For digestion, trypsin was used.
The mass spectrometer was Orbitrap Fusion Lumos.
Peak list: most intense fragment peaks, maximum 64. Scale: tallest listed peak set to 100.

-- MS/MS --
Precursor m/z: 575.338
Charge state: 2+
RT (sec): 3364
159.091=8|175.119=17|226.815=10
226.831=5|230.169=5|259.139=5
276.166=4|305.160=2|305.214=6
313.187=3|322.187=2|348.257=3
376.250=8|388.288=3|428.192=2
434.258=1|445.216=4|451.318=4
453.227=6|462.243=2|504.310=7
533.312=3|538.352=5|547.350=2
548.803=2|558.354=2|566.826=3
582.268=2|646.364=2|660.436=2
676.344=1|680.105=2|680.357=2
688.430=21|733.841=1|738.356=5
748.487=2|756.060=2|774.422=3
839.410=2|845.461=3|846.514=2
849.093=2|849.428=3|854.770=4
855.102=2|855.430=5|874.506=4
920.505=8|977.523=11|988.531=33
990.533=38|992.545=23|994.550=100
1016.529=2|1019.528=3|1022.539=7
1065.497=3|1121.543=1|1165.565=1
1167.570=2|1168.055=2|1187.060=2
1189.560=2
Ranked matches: {"[TMTpro]-AQALWTR": "98%"}
Chemical formula: C46[13C]7H85N13[15N]2O13
Monoisotopic mass: 1148.6627 Da
Backbone bonds with an ion: 5 of 6
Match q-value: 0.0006
Precursor neutral mass: 1148.661 Da
Order not shown by the fragments: A3-L4
Fragment ions: 159.091 = imm(W), 175.119 = y1, 259.139 = y2-NH3, 276.166 = y2, 305.214 = tag ion, 313.187 = internal-QAL, 348.257 = a1, 376.250 = b1, 445.216 = y3-NH3, 462.243 = y3, 504.310 = b2, 547.350 = a3, 566.826 = precursor-NH3++, 646.364 = y5, 660.436 = a4, 688.430 = b4, 774.422 = y6, 846.514 = a5, 874.506 = b5